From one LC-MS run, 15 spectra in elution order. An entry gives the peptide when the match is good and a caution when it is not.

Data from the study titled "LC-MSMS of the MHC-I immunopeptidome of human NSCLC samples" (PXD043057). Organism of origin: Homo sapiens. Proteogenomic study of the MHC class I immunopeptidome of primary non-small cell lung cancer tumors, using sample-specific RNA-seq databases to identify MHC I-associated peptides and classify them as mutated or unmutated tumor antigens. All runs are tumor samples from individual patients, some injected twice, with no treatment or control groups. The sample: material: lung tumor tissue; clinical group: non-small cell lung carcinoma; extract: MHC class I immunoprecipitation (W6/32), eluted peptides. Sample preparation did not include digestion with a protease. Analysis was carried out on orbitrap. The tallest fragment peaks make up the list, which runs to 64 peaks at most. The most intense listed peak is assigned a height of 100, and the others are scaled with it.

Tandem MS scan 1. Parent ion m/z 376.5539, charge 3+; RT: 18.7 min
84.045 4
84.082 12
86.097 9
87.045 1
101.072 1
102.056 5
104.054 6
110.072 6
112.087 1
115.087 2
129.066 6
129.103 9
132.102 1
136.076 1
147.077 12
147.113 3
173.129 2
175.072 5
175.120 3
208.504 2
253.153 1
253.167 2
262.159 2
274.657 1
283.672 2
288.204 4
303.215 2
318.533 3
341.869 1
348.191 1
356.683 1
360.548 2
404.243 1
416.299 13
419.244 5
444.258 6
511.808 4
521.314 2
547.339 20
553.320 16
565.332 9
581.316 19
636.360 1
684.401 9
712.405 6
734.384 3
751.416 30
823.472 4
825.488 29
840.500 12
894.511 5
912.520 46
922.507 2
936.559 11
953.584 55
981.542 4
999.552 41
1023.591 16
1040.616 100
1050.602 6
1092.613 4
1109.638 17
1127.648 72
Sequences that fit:
1) SSIRHMIRK (99%)
PTMs: none
Chemical formula: C47H86N18O12S
Precursor error: +0.5 ppm
Share of listed intensity explained: 63%
Organism: Homo sapiens
Precursor neutral mass: 1126.640 Da
Peaks accounted for:
mz,ion
84.08,imm(K-NH3)
86.10,imm(L/I)
104.05,imm(M)
110.07,imm(H)
112.09,imm(R-NH3)
129.10,y1-H2O
147.08,a2
147.11,y1
175.07,b2
303.22,y2
318.53,y7+++
356.68,b6++
416.30,y3
444.26,b4
511.81,y8-H2O++
547.34,y4
553.32,a5
581.32,b5
684.40,y5
823.47,y6-NH3
840.50,y6
936.56,y7-NH3
953.58,y7
981.54,b8
1023.59,y8-NH3
1040.62,y8
1127.65,parent

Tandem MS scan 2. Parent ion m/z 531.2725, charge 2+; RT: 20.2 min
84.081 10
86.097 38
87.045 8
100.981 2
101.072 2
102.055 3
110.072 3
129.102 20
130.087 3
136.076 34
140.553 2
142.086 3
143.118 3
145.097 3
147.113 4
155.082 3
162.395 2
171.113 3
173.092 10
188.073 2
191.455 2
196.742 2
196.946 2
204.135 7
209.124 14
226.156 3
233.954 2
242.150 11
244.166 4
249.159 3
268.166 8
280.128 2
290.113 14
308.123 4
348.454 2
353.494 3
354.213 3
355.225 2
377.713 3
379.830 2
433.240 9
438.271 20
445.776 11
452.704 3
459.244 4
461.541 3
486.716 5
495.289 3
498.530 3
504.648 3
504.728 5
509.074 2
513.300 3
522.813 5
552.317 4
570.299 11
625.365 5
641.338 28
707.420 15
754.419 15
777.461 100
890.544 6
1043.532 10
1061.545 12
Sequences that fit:
1) GSYLAHTQGK (99%)
PTMs: none
Chemical formula: C46H72N14O15
Precursor error: +0.3 ppm
Share of listed intensity explained: 39%
Organism: Homo sapiens
Precursor neutral mass: 1060.530 Da
Peaks accounted for:
mz,ion
84.08,imm(K-NH3)
86.10,imm(L/I)
101.07,imm(Q)
110.07,imm(H)
129.10,y1-H2O
130.09,y1-NH3
136.08,imm(Y)
147.11,y1
204.14,y2
280.13,a3
290.11,b3-H2O
308.12,b3
377.71,y7++
433.24,y4
459.24,y8++
570.30,y5
641.34,y6
754.42,y7
Probably co-isolated: ATLPKNPPPK, charge 2, m/z 531.82; its peaks: b2 173.09, y2 244.17, y4 438.27, y5 552.32, b6 625.37, y7 777.46, y8 890.54

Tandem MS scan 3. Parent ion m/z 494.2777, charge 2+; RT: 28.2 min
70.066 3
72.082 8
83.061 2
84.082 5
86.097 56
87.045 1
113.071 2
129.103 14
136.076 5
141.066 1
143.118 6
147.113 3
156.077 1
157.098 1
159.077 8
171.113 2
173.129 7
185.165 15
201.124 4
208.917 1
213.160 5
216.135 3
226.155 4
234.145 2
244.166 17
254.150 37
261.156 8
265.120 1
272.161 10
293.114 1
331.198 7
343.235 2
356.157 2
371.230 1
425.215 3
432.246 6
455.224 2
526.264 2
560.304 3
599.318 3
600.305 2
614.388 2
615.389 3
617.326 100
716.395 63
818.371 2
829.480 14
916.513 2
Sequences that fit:
1) ASLVGQTSPK (99%)
PTMs: none
Chemical formula: C42H74N12O15
Precursor error: +1.2 ppm
Share of listed intensity explained: 89%
Organism: Homo sapiens
Precursor neutral mass: 986.541 Da
Peaks accounted for:
mz,ion
70.07,imm(P)
72.08,imm(V)
84.08,imm(K-NH3)
86.10,imm(L/I)
129.10,y1-H2O
141.07,b2-H2O
147.11,y1
157.10,internal VG
159.08,b2
173.13,internal SL-CO
185.17,internal LV-CO
201.12,internal SL
213.16,internal LV
226.16,y2-H2O
244.17,y2
254.15,b3-H2O
272.16,b3
331.20,y3
343.24,a4
371.23,b4
432.25,y4
560.30,y5
599.32,y6-H2O
600.31,y6-NH3
617.33,y6
716.40,y7
829.48,y8
916.51,y9

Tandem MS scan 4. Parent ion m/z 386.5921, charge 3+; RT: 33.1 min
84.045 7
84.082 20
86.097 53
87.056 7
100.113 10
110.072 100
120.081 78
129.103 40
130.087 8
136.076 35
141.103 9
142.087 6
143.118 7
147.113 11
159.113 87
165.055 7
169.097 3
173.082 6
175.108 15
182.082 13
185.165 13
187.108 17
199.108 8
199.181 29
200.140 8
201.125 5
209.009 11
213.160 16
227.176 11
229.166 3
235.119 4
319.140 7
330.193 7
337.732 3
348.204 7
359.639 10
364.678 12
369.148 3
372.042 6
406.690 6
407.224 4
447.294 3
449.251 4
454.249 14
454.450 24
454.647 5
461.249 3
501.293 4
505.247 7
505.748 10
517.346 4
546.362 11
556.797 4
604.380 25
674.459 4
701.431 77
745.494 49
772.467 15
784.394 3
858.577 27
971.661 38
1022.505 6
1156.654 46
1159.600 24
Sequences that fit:
1) SVIIAKVTAKK (98%)
PTMs: none
Chemical formula: C53H100N14O14
Precursor error: +0.1 ppm
Share of listed intensity explained: 34%
Organism: Homo sapiens
Precursor neutral mass: 1156.754 Da
Peaks accounted for:
mz,ion
84.08,imm(K-NH3)
86.10,imm(L/I)
129.10,y1-H2O
130.09,y1-NH3
147.11,y1
159.11,a2
169.10,b2-H2O
187.11,b2
337.73,y6++
447.29,y4
546.36,y5
674.46,y6
745.49,y7
858.58,y8
971.66,y9

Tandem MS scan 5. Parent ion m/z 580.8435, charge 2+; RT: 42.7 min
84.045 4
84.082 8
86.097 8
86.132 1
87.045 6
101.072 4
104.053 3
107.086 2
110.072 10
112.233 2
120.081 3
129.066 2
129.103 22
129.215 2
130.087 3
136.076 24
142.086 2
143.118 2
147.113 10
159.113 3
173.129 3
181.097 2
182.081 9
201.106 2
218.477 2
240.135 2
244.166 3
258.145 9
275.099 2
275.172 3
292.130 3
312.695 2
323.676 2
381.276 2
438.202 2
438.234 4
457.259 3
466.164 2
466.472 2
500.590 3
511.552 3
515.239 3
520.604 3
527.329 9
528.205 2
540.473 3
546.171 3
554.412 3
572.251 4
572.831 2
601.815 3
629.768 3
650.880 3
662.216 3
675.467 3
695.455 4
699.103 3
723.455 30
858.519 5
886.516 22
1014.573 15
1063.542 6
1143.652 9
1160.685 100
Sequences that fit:
1) SVRLAPVYQK (99%)
PTMs: none
Chemical formula: C53H89N15O14
Precursor error: +1.0 ppm
Share of listed intensity explained: 68%
Organism: Homo sapiens
Precursor neutral mass: 1159.672 Da
Peaks accounted for:
mz,ion
84.05,imm(Q-NH3)
84.08,imm(K-NH3)
86.10,imm(L/I)
101.07,imm(Q)
129.10,y1-H2O
130.09,y1-NH3
136.08,imm(Y)
147.11,y1
159.11,a2
258.15,y2-NH3
275.17,y2
312.70,b6++
438.23,y3
527.33,b5
695.46,a7
723.46,b7
858.52,a8
886.52,b8
1014.57,b9
1160.69,parent

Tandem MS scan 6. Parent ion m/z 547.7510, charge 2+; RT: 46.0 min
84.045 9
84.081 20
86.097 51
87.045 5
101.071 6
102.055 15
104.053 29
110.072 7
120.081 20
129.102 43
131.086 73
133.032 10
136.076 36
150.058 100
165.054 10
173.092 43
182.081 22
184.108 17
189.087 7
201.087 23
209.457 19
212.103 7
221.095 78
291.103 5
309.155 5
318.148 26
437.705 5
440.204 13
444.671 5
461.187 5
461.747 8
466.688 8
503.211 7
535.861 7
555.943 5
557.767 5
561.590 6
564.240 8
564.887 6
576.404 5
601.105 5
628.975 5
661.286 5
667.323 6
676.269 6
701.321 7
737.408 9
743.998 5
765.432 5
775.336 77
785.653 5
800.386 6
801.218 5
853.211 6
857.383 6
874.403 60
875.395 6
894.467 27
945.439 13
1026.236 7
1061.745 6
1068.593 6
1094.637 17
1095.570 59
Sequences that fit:
1) NPPDHDVVAM (99%)
PTMs: none
Chemical formula: C46H71N13O16S
Precursor error: +1.1 ppm
Share of listed intensity explained: 37%
Organism: Homo sapiens
Precursor neutral mass: 1093.487 Da
Peaks accounted for:
mz,ion
104.05,imm(M)
110.07,imm(H)
150.06,y1
184.11,a2
212.10,b2
221.10,y2
309.16,b3
437.71,b8++
564.24,internal PDHDV
676.27,b6
775.34,b7
857.38,b8-NH3
874.40,b8
945.44,b9

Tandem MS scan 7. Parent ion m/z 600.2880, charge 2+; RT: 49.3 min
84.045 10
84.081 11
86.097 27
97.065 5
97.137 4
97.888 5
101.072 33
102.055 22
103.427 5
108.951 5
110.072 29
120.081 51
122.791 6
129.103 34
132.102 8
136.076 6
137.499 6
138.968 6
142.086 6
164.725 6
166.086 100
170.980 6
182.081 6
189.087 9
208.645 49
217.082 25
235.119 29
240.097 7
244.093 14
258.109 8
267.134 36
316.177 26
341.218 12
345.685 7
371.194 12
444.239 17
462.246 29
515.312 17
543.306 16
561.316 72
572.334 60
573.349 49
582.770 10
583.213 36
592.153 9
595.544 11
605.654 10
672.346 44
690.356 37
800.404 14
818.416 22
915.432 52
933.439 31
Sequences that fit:
1) HPVQVEQDTF (99%)
PTMs: none
Chemical formula: C53H78N14O18
Precursor error: -0.3 ppm
Share of listed intensity explained: 63%
Organism: Homo sapiens
Precursor neutral mass: 1198.561 Da
Peaks accounted for:
mz,ion
84.05,imm(E-H2O)
101.07,imm(Q)
102.06,imm(E)
110.07,imm(H)
120.08,imm(F)
166.09,y1
189.09,internal DT-CO
217.08,internal DT
235.12,b2
240.10,internal EQ-H2O
244.09,internal QD
258.11,internal EQ
267.13,y2
316.18,b3-H2O
345.69,b6++
444.24,b4-H2O
462.25,b4
543.31,b5-H2O
561.32,b5
672.35,b6-H2O
690.36,b6
800.40,b7-H2O
818.42,b7
915.43,b8-H2O
933.44,b8

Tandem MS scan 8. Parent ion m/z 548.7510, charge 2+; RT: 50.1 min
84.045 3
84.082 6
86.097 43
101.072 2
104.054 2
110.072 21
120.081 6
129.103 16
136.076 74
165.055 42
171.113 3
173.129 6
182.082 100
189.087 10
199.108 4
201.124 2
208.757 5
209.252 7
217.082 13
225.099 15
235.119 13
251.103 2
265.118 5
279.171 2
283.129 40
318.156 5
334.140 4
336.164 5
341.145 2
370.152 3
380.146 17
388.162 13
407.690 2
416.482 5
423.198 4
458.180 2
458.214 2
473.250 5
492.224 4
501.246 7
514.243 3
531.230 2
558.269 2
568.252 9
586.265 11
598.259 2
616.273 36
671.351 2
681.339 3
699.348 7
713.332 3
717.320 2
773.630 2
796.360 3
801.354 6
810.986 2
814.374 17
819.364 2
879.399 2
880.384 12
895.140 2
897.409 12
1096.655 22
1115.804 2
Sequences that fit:
1) TPHSYIDTY (99%)
PTMs: none
Chemical formula: C50H69N11O17
Precursor error: +0.1 ppm
Share of listed intensity explained: 69%
Organism: Homo sapiens
Precursor neutral mass: 1095.487 Da
Peaks accounted for:
mz,ion
86.10,imm(L/I)
110.07,imm(H)
136.08,imm(Y)
171.11,a2
182.08,y1
189.09,internal DT-CO
199.11,b2
217.08,internal DT
225.10,internal HS
235.12,internal PH
251.10,internal SY
265.12,y2-H2O
283.13,y2
318.16,b3-H2O
336.16,b3
370.15,internal HSY-H2O
380.15,y3-H2O
388.16,internal HSY
407.69,b7++
423.20,b4
458.21,b8++
501.25,internal HSYI
558.27,a5
568.25,b5-H2O
586.27,b5
671.35,a6
681.34,b6-H2O
699.35,b6
796.36,b7-H2O
814.37,b7
880.38,y7-H2O
897.41,b8-H2O

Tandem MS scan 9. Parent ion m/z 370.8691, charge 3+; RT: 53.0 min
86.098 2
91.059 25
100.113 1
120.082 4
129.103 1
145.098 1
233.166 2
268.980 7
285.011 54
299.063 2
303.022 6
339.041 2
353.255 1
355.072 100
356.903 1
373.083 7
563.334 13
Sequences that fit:
1) ATFLDPRYK (60%)
Precursor neutral mass: 1109.585 Da
Peaks accounted for:
mz,ion
86.10,imm(L/I)
120.08,imm(F)
129.10,y1-H2O
145.10,a2
563.33,y4

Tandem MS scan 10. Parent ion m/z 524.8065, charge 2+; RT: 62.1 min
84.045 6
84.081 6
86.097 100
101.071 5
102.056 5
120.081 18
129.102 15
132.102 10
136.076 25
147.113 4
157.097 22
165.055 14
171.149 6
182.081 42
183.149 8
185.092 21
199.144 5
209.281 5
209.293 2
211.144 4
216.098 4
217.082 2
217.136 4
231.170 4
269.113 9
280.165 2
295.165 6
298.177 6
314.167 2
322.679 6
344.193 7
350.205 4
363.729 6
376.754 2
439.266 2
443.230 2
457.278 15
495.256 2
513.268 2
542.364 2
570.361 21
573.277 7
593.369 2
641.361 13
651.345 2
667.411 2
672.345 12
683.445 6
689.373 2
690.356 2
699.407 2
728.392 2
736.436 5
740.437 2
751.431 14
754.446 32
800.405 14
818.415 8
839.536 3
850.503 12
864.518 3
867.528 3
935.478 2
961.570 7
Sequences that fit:
1) SPISQKIIY (99%)
PTMs: none
Chemical formula: C49H81N11O14
Precursor error: +1.9 ppm
Share of listed intensity explained: 64%
Organism: Homo sapiens
Precursor neutral mass: 1047.598 Da
Peaks accounted for:
mz,ion
84.05,imm(Q-NH3)
84.08,imm(K-NH3)
86.10,imm(L/I)
101.07,imm(Q)
136.08,imm(Y)
157.10,a2
182.08,y1
183.15,internal PI-CO
185.09,b2
211.14,internal PI
216.10,internal SQ
280.17,b3-H2O
295.17,y2
298.18,b3
344.19,internal SQK
457.28,internal ISQK
495.26,b5-H2O
513.27,b5
641.36,b6
667.41,internal PISQKI
736.44,b7-H2O
751.43,y6
754.45,b7
839.54,a8
850.50,b8-NH3
864.52,y7
867.53,b8
961.57,y8

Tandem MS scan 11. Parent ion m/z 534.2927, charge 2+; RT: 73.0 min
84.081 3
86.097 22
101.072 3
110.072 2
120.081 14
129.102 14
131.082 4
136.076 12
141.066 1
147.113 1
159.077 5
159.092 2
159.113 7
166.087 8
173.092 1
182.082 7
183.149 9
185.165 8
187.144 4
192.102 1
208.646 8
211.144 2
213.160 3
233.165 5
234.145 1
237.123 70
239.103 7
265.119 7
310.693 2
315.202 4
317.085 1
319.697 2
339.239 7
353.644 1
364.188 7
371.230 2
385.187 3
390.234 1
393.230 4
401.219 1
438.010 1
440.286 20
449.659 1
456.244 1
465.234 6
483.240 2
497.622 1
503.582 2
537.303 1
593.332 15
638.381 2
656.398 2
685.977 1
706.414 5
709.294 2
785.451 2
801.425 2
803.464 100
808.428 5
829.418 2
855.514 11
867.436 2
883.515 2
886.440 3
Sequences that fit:
1) TYPIKTPTF (99%)
PTMs: none
Chemical formula: C52H78N10O14
Precursor error: +0.9 ppm
Share of listed intensity explained: 68%
Organism: Homo sapiens
Precursor neutral mass: 1066.571 Da
Peaks accounted for:
mz,ion
84.08,imm(K-NH3)
86.10,imm(L/I)
120.08,imm(F)
136.08,imm(Y)
166.09,y1
183.15,internal PI-CO
211.14,internal PI
237.12,a2
265.12,b2
339.24,internal PIK
364.19,y3
393.23,y7-H2O++
440.29,internal PIKT
465.23,y4
593.33,y5
706.41,y6
785.45,y7-H2O
803.46,y7

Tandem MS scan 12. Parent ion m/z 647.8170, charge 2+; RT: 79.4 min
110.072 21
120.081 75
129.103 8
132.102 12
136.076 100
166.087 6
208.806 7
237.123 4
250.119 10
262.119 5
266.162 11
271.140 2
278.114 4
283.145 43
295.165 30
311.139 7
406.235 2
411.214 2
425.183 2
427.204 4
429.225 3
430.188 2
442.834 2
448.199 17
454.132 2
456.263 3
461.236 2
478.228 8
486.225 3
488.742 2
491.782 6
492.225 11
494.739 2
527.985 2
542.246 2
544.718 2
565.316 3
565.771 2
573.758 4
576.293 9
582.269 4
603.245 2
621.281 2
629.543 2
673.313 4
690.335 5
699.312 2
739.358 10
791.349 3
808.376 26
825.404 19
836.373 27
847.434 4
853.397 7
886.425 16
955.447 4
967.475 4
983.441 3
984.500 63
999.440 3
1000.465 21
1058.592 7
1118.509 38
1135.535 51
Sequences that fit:
1) FYHKYFNYL (99%)
PTMs: none
Chemical formula: C67H83N13O14
Precursor error: +0.9 ppm
Share of listed intensity explained: 64%
Organism: Homo sapiens
Precursor neutral mass: 1293.619 Da
Peaks accounted for:
mz,ion
110.07,imm(H)
120.08,imm(F)
132.10,y1
136.08,imm(Y)
250.12,internal NY-CO
262.12,internal FN
266.16,internal HK
278.11,internal NY
283.15,a2
295.17,y2
311.14,b2
425.18,internal YFN
429.23,internal YHK
430.19,b3-H2O
448.20,b3
492.23,b7-NH3++
565.77,y8-NH3++
573.76,b8-NH3++
576.29,b4
582.27,b8++
739.36,b5
847.43,y6
886.43,b6
967.48,y7-NH3
983.44,b7-NH3
984.50,y7
1000.47,b7

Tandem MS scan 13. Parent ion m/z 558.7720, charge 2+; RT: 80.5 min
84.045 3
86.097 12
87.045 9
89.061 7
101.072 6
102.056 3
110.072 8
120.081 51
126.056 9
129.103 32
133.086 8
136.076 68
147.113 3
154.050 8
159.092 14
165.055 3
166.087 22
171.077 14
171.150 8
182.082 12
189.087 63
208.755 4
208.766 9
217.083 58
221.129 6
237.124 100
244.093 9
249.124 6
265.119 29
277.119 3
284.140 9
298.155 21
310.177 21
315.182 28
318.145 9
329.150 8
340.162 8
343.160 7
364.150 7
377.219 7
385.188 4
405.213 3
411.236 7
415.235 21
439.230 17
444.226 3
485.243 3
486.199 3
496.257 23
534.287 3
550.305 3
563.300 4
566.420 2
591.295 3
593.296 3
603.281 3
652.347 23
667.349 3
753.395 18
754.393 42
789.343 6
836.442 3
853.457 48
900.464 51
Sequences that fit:
1) SEFTGVWKY (99%)
PTMs: none
Chemical formula: C54H73N11O15
Precursor error: +0.6 ppm
Share of listed intensity explained: 46%
Organism: Homo sapiens
Precursor neutral mass: 1115.529 Da
Peaks accounted for:
mz,ion
84.05,imm(E-H2O)
102.06,imm(E)
120.08,imm(F)
136.08,imm(Y)
159.09,imm(W)
182.08,y1
189.09,a2
217.08,b2
221.13,internal FT-CO
249.12,internal FT
277.12,internal EF
310.18,y2
315.18,internal WK
364.15,b3
405.21,internal FTGV
444.23,internal TGVW
496.26,y3
603.28,b6-H2O
652.35,y5
753.40,y6
900.46,y7

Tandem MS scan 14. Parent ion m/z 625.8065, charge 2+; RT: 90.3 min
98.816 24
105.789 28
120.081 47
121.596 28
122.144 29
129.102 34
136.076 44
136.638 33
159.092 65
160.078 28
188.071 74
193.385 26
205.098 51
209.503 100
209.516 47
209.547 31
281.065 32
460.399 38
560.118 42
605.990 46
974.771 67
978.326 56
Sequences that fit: unknown
Precursor neutral mass: 1249.598 Da

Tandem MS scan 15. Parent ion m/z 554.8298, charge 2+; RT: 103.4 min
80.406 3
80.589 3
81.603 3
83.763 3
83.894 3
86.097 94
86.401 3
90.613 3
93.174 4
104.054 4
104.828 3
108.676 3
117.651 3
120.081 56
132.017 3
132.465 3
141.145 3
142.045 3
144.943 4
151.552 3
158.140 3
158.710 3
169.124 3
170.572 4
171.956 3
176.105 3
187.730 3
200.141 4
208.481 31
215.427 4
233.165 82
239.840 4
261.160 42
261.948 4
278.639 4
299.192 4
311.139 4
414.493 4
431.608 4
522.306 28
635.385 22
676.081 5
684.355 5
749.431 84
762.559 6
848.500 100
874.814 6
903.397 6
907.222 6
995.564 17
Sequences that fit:
1) IFVNLTVRF (99%)
PTMs: none
Chemical formula: C54H85N13O12
Precursor error: +0.9 ppm
Share of listed intensity explained: 74%
Organism: Homo sapiens
Precursor neutral mass: 1107.645 Da
Peaks accounted for:
mz,ion
86.10,imm(L/I)
120.08,imm(F)
233.17,a2
261.16,b2
522.31,y4
635.39,y5
749.43,y6
848.50,y7
995.56,y8